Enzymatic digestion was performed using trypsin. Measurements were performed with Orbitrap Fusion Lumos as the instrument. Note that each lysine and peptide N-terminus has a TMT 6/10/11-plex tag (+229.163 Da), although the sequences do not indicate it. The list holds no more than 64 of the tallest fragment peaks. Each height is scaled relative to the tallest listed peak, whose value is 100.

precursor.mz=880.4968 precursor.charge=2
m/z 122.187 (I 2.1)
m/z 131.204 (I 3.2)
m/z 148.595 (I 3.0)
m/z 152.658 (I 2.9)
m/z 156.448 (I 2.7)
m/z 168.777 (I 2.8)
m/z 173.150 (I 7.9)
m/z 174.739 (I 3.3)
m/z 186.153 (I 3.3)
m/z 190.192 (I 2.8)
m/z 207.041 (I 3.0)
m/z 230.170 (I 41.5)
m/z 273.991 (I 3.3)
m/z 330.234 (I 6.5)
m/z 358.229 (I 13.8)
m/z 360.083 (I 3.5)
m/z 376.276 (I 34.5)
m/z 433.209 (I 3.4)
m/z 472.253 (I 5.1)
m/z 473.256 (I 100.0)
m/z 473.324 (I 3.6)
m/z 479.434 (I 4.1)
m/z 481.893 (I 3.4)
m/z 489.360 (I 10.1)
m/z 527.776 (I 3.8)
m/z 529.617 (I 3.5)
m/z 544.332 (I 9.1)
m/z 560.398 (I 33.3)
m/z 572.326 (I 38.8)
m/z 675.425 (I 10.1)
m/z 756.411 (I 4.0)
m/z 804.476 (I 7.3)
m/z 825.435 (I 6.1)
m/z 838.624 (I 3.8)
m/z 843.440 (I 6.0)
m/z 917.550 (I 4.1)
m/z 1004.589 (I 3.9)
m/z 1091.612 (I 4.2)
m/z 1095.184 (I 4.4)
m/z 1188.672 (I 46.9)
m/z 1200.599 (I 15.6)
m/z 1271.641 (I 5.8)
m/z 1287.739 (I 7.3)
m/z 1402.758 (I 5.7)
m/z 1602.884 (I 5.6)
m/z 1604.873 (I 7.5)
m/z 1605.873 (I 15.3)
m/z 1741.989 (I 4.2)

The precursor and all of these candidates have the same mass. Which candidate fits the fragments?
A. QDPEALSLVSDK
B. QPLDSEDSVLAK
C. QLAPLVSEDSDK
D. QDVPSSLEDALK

Candidate D. Counting the matched b and y ions gives 5 for A, 5 for B, 3 for C and 18 for D.

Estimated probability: 99%
Interpreted peaks: tag ion (230.170); a1+ (330.234); b1+ (358.229); y1+ (376.276); b2+ (473.256); y2+ (489.360); a3+ (544.332); y3+ (560.398); b3+ (572.326); y4+ (675.425); b5+ (756.411); y5+ (804.476); b6-H2O+ (825.435); b6+ (843.440); y6+ (917.550); y7+ (1004.589); y8+ (1091.612); y9+ (1188.672); b9+ (1200.599); b10+ (1271.641); y10+ (1287.739); y11+ (1402.758)